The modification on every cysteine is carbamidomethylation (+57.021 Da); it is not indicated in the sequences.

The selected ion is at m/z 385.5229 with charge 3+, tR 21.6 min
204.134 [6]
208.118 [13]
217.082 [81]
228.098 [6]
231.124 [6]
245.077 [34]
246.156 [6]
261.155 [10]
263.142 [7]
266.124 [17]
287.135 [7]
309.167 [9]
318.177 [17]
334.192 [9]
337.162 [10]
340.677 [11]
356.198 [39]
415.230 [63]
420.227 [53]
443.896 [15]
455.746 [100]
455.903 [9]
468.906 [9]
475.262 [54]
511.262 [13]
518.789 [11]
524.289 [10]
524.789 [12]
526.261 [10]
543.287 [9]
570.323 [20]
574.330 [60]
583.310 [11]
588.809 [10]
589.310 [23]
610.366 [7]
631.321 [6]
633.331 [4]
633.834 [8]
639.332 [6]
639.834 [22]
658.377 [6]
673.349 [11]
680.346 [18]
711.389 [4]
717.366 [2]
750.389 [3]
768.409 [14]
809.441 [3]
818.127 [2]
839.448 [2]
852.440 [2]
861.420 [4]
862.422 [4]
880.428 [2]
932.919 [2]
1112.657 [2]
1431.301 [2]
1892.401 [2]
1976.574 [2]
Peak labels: 246.156 y2 | 475.262 y4 | 574.330 y5 | 711.389 y6 | 356.198 y6^2 | 768.409 y7 | 839.448 y8 | 420.227 y8^2 | 455.746 y9^2 | 245.077 b2 | 511.262 y10-H2O^2 | 217.082 a2 | 266.124 int(AGH) | 337.162 int(AAGH)
Suggested sequence: DEAAGHVTQAR
Reliability: firm, 99%
Calculated mass: 1153.5476 Da
Explained intensity: 53%
Bond coverage: 7 of 10
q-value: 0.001
Measured neutral mass: 1153.547 Da
Stretches of unproven order: D1-E2, T8-Q9, A10-R11

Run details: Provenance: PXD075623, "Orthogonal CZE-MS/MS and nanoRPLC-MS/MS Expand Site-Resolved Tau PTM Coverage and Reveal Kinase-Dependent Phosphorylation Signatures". Species sampled: Homo sapiens. Sample details: material: recombinant tau protein; treatment: GSK3β in vitro phosphorylation; tau isoform: 2N4R. Cleaved with trypsin. Peptides were fragmented with HCD and the spectra were recorded on Orbitrap Exploris 480.